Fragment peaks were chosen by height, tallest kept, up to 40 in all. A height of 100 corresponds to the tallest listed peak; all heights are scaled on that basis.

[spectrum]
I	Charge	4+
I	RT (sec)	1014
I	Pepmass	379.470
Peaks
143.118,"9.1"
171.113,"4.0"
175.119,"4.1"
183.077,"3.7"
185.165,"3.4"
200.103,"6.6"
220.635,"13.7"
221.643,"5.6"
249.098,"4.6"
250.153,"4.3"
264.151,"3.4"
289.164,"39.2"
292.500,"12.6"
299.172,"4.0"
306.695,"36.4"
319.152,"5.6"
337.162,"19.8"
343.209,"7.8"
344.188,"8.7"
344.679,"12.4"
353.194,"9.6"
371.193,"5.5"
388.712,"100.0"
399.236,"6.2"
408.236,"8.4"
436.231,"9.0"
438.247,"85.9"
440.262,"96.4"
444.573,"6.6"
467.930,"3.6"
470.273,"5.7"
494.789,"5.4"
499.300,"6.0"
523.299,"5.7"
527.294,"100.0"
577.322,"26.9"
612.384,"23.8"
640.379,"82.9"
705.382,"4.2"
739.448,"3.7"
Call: LREAGLVAQHPPAR
How sure: near certain
Calculated mass: 1513.8477 Da
Taxon: Homo sapiens
Residues whose order the peaks leave open: R2-E3, P12-A13
Annotation: 388.712 y7(2+); 527.294 b5; 440.262 y4; 438.247 y8(2+); 640.379 b6; 289.164 y5(2+); 577.322 y5; 612.384 a6; 337.162 int AQH; 220.635 y4(2+); 292.500 y8(3+); 344.679 y6-17(2+); 353.194 y6(2+); 143.118 int GL-28; 436.231 int VAQH; 343.209 y3; 200.103 int AQ; 399.236 b3; 499.300 a5; 523.299 y10(2+); 470.273 b4; 371.193 int EAGL; 494.789 y9(2+); 705.382 y6; 175.119 y1; 299.172 int VAQ; 171.113 int GL; 739.448 b7; 467.930 y13(3+); 264.151 b5(2+)

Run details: The biological source of the sample is Homo sapiens. Experimental condition: clinical group: histologically normal; time: fetal; material: testis; extract: SDS-PAGE gel protein fractionation; method: gel fractionation, LTQ Orbitrap Velos; fraction: 20. Digestion protease: trypsin. MS/MS fragmentation: HCD.